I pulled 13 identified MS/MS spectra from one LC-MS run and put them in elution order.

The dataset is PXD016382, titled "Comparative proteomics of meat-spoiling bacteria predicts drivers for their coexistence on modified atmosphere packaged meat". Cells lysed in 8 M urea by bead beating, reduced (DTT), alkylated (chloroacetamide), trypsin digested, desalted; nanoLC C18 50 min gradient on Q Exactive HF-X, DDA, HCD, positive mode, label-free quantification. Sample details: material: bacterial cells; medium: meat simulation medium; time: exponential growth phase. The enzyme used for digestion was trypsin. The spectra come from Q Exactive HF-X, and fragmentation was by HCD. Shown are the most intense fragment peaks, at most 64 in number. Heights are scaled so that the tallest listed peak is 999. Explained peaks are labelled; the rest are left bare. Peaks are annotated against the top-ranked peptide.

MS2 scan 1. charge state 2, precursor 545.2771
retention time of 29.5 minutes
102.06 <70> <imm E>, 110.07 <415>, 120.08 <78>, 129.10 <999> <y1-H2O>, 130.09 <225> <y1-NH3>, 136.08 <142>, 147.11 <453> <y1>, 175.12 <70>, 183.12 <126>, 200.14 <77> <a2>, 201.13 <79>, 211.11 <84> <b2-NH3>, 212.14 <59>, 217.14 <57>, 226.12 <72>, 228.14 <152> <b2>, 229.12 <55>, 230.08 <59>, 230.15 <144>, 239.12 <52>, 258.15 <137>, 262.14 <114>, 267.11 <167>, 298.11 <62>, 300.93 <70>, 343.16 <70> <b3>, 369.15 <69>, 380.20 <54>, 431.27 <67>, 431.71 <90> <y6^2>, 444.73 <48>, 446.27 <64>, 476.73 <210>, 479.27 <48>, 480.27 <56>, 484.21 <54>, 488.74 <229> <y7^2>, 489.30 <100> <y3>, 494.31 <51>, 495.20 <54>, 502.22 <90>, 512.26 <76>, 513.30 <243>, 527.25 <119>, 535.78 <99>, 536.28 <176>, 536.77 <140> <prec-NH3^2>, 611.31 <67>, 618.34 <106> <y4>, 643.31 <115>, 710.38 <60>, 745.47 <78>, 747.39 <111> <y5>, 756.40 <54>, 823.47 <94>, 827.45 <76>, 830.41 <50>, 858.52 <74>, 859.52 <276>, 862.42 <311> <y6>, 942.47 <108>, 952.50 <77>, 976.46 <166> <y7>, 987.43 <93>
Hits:
#1 LNDEEWRK | 99%
Protein: Replicative DNA helicase (dnaC, A0A1D2LGJ3)
Protein's organism: Brochothrix thermosphacta

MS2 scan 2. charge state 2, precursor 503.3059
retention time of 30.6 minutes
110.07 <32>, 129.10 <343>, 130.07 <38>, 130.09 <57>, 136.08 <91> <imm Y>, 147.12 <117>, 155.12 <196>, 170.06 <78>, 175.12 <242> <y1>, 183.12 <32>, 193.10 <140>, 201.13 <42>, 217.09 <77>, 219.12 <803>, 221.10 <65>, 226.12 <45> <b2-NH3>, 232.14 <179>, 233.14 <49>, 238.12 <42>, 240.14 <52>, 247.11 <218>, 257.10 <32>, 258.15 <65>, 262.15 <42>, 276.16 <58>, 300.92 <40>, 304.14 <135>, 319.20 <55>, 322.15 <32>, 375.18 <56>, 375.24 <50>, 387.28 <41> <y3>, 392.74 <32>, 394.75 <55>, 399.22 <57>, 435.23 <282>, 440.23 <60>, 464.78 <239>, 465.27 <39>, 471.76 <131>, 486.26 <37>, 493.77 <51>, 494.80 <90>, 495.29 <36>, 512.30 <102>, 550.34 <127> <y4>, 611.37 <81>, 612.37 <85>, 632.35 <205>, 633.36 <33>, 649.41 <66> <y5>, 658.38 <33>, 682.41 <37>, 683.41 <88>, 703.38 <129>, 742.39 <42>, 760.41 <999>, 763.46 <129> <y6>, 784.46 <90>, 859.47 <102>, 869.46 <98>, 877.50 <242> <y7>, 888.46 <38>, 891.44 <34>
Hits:
#1 KNNVYIVR | 90%
Likely interfering peptide: M[+15.9949]VGAEGALSR, charge 2, m/z 503.76; its peaks: b2 (247.11) | y2 (262.15) | b3 (304.14) | b4 (375.18) | y3 (375.24) | y6 (632.35) | y7 (703.38) | y8 (760.41) | y9 (859.47)

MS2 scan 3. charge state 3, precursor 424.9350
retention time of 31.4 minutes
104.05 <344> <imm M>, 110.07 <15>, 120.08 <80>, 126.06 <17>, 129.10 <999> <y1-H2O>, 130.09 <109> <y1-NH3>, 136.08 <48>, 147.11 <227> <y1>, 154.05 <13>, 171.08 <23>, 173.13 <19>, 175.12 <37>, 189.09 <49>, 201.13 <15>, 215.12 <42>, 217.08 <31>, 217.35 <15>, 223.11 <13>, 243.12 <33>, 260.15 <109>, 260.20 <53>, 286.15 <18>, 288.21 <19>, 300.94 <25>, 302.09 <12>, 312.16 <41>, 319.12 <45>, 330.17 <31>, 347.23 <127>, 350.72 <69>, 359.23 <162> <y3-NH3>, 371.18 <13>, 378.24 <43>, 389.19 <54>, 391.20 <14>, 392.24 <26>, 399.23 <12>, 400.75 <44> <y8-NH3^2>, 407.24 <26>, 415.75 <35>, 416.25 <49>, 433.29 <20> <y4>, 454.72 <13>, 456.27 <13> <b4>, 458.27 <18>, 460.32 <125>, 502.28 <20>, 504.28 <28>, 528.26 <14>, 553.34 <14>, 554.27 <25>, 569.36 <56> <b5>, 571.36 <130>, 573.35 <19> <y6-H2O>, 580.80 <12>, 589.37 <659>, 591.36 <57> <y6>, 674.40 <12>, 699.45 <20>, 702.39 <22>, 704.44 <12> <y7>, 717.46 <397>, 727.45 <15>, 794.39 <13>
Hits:
#1 KPVMLIGTGTKK | 90%

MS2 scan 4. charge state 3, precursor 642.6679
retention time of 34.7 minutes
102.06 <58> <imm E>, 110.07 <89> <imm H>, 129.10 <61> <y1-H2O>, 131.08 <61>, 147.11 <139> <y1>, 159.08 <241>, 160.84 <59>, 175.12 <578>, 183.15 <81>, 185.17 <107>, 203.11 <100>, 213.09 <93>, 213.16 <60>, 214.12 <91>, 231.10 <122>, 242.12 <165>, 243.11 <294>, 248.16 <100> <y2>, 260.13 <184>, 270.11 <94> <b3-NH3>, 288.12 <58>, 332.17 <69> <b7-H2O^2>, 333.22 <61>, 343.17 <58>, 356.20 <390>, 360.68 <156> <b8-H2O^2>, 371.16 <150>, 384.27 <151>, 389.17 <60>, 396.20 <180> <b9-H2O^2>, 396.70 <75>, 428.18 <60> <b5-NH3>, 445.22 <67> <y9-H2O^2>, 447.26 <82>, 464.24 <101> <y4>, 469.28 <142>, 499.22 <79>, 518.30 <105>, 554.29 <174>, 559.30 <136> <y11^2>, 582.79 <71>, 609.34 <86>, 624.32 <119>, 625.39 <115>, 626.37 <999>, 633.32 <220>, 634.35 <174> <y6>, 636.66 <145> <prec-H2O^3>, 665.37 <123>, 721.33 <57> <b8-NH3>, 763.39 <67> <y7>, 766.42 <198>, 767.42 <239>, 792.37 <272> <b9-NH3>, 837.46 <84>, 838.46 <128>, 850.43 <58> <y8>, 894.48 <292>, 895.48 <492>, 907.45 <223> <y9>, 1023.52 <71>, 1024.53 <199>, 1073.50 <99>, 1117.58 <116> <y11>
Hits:
#1 QGTSAVHGAPLGSEGISETK | 90%
Protein: Transketolase (tkt, A0A1D2K664)
Protein's organism: Brochothrix thermosphacta
Likely interfering peptide: TGTEGATFANSVK, charge 2, m/z 641.82; its peaks: b2 (159.08) | b3 (260.13) | y3 (333.22) | b4 (389.17) | y4 (447.26) | y5 (518.30) | y6 (665.37) | y7 (766.42) | y9 (894.48)

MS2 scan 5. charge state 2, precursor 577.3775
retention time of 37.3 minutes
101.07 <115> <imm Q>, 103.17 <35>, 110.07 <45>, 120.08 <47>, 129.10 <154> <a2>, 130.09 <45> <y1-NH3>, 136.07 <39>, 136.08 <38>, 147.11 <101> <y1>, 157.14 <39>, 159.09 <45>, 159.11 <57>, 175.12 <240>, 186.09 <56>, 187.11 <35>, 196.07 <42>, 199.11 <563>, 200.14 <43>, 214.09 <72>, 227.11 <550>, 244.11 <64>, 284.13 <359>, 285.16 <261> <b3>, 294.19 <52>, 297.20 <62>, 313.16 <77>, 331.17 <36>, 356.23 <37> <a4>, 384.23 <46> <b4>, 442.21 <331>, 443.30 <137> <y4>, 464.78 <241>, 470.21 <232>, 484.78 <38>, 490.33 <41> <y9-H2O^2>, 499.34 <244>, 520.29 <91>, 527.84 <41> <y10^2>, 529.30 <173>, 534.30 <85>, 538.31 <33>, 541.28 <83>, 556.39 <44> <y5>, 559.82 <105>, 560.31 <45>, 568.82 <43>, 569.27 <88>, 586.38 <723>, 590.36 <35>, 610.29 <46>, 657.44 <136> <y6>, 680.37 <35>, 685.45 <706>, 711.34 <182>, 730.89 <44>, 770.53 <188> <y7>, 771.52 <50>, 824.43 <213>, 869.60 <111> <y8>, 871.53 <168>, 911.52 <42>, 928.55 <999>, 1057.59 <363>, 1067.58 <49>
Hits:
#1 VGQVLTLPAKK | 90%
Likely interfering peptide: GSSVITNSDFK, charge 2, m/z 577.80; its peaks: y2 (294.19) | b4 (331.17) | y5 (610.29) | y6 (711.34) | y7 (824.43)

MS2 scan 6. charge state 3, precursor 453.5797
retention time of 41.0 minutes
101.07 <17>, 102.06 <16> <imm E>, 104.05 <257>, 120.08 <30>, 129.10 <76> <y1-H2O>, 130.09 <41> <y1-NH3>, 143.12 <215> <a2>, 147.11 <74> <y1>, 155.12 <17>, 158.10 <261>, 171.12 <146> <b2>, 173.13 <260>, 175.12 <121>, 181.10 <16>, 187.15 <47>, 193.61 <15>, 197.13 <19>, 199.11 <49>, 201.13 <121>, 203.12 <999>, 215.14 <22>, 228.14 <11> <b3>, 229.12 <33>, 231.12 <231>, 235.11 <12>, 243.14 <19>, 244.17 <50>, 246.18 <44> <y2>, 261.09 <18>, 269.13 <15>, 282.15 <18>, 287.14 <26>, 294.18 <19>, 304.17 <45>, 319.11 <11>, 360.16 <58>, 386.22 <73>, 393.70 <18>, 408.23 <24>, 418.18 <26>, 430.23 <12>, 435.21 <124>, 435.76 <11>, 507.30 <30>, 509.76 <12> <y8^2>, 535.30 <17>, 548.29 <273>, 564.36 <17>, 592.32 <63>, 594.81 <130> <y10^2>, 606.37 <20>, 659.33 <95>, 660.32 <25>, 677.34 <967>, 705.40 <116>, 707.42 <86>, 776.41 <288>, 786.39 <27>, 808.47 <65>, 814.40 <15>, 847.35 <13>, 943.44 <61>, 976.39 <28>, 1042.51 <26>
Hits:
#1 AVGLGDRWEEVK | 90%
Likely interfering peptide: MVELMER, charge 2, m/z 454.23; its peaks: y1 (175.12) | b2 (231.12) | y2 (304.17) | b3 (360.16) | y3 (435.21) | y4 (548.29) | y5 (677.34) | y6 (776.41)

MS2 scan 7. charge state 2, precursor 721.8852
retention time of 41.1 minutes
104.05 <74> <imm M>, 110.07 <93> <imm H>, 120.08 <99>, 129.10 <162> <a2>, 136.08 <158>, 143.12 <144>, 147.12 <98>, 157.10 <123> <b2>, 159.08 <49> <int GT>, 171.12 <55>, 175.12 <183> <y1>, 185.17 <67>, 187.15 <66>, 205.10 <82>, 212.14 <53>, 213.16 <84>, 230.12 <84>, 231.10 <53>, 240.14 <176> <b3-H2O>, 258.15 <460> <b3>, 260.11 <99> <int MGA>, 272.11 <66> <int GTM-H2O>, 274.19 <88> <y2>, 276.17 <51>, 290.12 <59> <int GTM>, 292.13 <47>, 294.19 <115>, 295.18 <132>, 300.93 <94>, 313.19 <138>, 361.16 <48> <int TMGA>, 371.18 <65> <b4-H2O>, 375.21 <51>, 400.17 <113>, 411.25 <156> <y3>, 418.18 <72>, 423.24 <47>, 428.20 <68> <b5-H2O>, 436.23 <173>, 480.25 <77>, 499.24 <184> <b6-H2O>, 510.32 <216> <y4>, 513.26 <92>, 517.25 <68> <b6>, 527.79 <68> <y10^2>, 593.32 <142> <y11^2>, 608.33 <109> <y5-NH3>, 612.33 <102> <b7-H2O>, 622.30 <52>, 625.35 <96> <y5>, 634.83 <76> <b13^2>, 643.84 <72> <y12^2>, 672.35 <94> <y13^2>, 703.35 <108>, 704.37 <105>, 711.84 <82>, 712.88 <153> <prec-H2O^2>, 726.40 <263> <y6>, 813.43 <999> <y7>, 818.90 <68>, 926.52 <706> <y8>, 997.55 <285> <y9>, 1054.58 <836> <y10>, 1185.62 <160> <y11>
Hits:
#1 VGTMGALSTDVHVR | 99%
Protein: Purine nucleoside phosphorylase DeoD-type (deoD, A0A1D2K8X1)
Protein's organism: Brochothrix thermosphacta

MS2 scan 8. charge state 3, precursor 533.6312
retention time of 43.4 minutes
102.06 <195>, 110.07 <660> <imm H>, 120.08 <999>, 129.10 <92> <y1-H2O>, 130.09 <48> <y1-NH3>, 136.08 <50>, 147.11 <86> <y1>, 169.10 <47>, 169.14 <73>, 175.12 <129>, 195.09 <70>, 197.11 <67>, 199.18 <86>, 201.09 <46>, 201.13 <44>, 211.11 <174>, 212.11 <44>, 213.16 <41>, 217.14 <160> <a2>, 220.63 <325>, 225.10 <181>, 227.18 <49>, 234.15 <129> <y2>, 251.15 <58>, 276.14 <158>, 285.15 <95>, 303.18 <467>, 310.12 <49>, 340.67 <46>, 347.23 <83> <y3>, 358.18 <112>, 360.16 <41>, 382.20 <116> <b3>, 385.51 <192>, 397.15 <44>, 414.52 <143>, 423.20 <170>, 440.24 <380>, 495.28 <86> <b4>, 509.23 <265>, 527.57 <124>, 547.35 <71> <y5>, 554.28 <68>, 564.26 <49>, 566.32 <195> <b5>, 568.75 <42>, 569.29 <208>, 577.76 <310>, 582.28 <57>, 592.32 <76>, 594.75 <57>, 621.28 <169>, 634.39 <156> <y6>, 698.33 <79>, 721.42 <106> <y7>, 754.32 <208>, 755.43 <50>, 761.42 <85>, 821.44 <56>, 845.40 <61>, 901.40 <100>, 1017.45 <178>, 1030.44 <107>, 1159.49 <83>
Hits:
#1 MIHLAPNTSSSIISK | 99%
Protein: Fe-S cluster assembly protein SufB (sufB, A0A1D2KL64)
Protein's organism: Brochothrix thermosphacta

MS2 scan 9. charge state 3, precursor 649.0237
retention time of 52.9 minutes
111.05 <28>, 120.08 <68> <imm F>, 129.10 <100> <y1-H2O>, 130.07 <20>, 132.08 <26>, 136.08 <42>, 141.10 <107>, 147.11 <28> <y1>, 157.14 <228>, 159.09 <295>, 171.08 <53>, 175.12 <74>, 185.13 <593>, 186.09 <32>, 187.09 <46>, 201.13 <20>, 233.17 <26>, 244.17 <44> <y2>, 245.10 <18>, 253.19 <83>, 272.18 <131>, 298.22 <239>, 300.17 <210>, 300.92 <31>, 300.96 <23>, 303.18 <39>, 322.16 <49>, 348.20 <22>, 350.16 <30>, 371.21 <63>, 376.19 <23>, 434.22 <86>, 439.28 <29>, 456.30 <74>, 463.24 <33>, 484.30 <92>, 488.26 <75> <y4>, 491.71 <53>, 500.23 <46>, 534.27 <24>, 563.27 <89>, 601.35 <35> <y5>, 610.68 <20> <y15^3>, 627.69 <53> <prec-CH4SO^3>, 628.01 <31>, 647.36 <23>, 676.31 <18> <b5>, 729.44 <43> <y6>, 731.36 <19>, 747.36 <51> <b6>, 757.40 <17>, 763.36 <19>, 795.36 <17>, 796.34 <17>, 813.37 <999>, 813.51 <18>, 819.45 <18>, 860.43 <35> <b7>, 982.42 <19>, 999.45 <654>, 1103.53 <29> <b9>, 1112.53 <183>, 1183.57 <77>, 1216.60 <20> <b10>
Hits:
#1 DRFEQALNELKIPM[+15.9949]PK | 90%

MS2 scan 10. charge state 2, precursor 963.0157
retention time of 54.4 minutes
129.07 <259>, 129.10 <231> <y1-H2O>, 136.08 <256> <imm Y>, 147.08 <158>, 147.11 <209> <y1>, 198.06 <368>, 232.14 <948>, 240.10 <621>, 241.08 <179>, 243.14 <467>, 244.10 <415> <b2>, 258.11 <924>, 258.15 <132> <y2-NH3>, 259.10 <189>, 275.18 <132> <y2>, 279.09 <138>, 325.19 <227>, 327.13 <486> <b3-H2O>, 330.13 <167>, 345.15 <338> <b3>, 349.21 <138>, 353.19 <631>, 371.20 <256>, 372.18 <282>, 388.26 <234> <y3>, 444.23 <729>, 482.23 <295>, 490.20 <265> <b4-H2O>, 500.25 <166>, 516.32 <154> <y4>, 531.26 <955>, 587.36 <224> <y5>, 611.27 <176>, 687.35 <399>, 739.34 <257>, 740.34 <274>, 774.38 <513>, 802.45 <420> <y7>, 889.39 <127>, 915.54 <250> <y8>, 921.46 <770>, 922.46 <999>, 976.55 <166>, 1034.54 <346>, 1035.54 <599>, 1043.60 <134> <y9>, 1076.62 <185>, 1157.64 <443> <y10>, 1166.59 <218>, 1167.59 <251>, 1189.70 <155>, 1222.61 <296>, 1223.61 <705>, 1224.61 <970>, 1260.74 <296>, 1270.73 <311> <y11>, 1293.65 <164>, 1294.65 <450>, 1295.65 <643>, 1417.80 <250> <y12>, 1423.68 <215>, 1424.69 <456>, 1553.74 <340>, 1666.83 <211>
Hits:
#1 DQTYFLNQLSQAQLQK | 90%
Protein: tRNA-specific 2-thiouridylase MnmA (mnmA, A0A1D2KJ03)
Protein's organism: Brochothrix thermosphacta
Likely interfering peptide: EQLEEAGMIFSGVSPDGR, charge 2, m/z 961.47; its peaks: y2 (232.14) | b2 (258.11) | b3 (371.20) | y4 (444.23) | b4 (500.25) | y5 (531.26) | y7 (687.35) | y8 (774.38) | y9 (921.46) | y10 (1034.54) | y12 (1222.61) | y13 (1293.65)

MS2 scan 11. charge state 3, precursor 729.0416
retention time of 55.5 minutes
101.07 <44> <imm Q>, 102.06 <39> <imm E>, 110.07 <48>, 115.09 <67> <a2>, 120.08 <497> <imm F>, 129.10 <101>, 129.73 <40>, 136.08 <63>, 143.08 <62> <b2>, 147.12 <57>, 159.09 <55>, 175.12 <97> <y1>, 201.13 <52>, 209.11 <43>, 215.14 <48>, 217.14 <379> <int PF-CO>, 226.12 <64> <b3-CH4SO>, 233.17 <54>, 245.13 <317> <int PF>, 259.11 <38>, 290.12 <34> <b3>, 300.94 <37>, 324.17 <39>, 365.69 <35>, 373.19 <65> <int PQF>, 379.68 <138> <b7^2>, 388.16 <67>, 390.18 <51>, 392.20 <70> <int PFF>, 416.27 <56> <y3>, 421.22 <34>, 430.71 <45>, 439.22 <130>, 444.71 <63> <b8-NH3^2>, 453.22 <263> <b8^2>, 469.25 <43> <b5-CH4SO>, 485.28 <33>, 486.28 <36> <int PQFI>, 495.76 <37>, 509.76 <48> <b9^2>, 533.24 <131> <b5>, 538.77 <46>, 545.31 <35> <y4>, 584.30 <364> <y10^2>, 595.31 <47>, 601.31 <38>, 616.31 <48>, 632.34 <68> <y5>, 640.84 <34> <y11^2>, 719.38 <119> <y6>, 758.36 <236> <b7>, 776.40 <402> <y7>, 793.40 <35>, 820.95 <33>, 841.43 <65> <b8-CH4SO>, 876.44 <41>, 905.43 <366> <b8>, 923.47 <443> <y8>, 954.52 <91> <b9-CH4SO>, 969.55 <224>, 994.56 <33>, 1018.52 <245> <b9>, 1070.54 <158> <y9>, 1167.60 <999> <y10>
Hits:
#1 AAM[+15.9949]KDPQFIPFFGSSELQR | 99%
Protein: Protein DltD (dltD, A0A291KH91)
Protein's organism: Brochothrix thermosphacta

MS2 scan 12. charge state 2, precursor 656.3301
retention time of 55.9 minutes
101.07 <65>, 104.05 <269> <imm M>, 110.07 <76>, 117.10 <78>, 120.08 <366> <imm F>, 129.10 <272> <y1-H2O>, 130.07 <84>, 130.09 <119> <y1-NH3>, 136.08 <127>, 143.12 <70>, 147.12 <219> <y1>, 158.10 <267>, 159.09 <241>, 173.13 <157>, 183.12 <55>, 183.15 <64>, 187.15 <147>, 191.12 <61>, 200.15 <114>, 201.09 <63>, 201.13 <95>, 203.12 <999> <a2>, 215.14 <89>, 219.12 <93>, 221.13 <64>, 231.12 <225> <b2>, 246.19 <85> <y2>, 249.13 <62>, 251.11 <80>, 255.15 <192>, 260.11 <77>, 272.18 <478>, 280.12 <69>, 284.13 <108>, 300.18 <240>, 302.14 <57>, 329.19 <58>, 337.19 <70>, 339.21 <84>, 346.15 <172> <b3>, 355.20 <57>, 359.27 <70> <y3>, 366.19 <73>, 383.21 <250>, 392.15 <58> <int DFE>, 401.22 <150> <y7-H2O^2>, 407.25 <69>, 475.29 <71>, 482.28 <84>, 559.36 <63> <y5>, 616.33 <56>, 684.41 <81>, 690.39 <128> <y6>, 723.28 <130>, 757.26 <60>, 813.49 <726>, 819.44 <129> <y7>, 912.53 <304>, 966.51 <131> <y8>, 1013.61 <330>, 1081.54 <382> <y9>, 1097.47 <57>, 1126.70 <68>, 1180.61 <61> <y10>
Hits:
#1 MVDFEMAEIVK | 99%
Protein: Aspartate aminotransferase (mtnE, A0A1D2LZ78)
Protein's organism: Brochothrix thermosphacta
Likely interfering peptide: WLTVPLQTLNK, charge 2, m/z 656.90; its peaks: b2 (300.18) | y4 (475.29) | y7 (813.49) | y9 (1013.61) | y10 (1126.70)

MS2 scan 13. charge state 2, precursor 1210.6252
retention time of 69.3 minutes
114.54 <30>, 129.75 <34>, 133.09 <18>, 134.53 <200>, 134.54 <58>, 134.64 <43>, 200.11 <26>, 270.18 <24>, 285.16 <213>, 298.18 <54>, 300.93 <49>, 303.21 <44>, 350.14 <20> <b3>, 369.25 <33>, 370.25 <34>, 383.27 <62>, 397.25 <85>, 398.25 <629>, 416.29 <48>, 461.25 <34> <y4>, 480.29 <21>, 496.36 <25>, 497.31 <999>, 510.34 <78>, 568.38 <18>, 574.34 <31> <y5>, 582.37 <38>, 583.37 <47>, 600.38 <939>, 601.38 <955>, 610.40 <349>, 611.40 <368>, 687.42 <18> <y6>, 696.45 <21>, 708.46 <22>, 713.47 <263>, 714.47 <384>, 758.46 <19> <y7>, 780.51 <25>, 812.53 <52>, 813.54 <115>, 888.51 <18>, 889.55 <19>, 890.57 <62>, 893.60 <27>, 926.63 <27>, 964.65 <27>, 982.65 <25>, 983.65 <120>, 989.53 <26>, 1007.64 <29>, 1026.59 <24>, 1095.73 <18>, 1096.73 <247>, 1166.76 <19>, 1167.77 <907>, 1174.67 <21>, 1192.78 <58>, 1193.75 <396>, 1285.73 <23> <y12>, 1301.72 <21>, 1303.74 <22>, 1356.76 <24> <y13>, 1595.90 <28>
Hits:
#1 YDAIDQMNLAEDGILAIIANTR | 90%